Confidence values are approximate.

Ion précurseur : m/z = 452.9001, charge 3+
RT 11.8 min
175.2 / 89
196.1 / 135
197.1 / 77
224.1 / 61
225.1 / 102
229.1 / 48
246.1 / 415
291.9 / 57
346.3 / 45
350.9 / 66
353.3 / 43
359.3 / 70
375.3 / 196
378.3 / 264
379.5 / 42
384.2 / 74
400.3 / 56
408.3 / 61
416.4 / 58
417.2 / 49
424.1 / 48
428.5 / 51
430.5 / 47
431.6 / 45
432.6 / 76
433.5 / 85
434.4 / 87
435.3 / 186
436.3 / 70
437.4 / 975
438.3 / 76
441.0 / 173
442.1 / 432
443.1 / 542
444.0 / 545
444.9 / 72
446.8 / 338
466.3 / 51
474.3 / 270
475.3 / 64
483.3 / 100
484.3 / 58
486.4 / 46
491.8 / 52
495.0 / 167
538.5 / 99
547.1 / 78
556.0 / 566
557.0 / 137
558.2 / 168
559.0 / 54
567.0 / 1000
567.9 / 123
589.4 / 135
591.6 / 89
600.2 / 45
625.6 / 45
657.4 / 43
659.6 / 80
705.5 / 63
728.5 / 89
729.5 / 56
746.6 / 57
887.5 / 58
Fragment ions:
m/z 567.0: y10^2+
m/z 437.4: y7^2+
m/z 442.1: b8^2+
m/z 246.1: y2
m/z 446.8: p-H2O^3+
m/z 474.3: y4
m/z 378.3: y10^3+
m/z 375.3: y3
m/z 495.0: y8^2+
m/z 589.4: y5
m/z 225.1: b2
m/z 538.5: y9^2+
m/z 175.2: y1
m/z 433.5: b8-H2O^2+
m/z 475.3: y4 M+1
m/z 491.8: b9^2+
m/z 466.3: b5-H2O
Possible identities:
1. [Gln->pyro-Glu]-QLGSDRKDVEAR (secure, 99%)
Modified residues: cyclisation to pyroglutamate on the N-terminus
Molecular formula: C55H93N19O21
Monoisotopic mass: 1355.6793 Da
Matched intensity: 49%
Cleavages seen: 9 of 11
Measured neutral mass: 1355.678 Da
Stretches of unproven order: Q1-L2, R6-K7

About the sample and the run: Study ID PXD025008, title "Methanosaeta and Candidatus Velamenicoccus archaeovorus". Peptides were generated by digestion with trypsin. Note that the data were acquired on LTQ Orbitrap Velos with CID fragmentation. Fragment m/z values are accurate only to about 0.5.